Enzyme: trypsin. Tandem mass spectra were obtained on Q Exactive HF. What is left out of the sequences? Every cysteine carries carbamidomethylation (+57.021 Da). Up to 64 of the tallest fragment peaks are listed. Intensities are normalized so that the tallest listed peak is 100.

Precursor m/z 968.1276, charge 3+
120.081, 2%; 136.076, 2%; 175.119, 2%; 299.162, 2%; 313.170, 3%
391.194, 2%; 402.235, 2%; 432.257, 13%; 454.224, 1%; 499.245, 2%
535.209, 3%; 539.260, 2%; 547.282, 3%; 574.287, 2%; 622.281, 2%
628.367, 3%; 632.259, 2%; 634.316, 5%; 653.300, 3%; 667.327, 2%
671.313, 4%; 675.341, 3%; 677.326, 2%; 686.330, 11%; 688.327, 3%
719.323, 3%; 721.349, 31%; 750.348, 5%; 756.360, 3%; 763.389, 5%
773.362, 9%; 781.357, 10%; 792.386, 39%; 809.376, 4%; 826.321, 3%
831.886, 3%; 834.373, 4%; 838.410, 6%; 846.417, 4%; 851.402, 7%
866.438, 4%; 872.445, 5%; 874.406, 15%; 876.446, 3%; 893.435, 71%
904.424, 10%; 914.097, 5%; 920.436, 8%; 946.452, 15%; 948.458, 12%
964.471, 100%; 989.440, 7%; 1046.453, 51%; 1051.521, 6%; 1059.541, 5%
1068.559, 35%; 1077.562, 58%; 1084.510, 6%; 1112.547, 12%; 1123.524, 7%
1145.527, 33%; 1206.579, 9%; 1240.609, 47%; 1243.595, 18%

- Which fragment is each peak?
  y1 +R: 175.119
y4 +GTV: 432.257
y5 +D: 547.282
y6 +S: 634.316
y7 +S: 721.349
y8 +A: 792.386
y9 +T: 893.435
y10 +A: 964.471
y11 +L: 1077.562
y12 +Y: 1240.609
b6: 539.260
b7 +N: 653.300
b8 +Q: 781.357
b11 +LAF: 1112.547
b15²⁺: 750.348
b16²⁺ +Y: 831.886
y10-H2O: 946.452
y11-H2O: 1059.541
b10-NH3: 948.458
imm(F): 120.081
imm(Y): 136.076

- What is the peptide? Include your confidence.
  GHSGSINQLAFSENGYYLATASSDGTVR
Confidence: 99%

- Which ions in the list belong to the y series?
  y1, y4, y5, y6, y7, y8, y9, y10, y11 and y12.